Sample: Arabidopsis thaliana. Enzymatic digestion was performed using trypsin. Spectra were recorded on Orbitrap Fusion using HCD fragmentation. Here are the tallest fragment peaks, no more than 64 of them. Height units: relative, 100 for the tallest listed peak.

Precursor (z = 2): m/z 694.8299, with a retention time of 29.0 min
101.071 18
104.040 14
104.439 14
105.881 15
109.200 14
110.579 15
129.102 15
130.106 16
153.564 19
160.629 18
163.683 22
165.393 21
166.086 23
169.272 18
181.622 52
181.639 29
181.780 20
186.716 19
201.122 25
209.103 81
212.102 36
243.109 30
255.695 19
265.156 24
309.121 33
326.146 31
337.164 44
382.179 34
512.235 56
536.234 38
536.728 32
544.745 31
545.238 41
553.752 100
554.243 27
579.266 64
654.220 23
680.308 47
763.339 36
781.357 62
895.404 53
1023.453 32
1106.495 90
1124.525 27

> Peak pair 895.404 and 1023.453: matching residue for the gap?
Gap: 128.049 | Match: glutamine (Q) | Residue mass: 128.059

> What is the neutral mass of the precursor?
M = (m/z − 1.00728) × 2 = 1387.645 Da.

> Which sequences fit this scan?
{"AHQNQTTNQTVF": "very strong, 99%"}

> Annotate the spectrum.
| m/z | ion |
|---|---|
| 101.071 | immonium Q |
| 166.086 | y1 |
| 201.122 | internal-TV |
| 209.103 | b2 |
| 243.109 | internal-QN |
| 265.156 | y2 |
| 337.164 | b3 |
| 382.179 | b7-H2O 2+ |
| 512.235 | b9 2+ |
| 553.752 | b10-H2O 2+ |
| 554.243 | b10-NH3 2+ |
| 579.266 | b5 |
| 680.308 | b6 |
| 763.339 | b7-H2O |
| 781.357 | b7 |
| 895.404 | b8 |
| 1023.453 | b9 |
| 1106.495 | b10-H2O |
| 1124.525 | b10 |

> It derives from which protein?
Nitrate reductase [NADH] 2 (NIA2, P11035), residues 37 to 48; the same sequence is also encoded elsewhere (other genes: 3).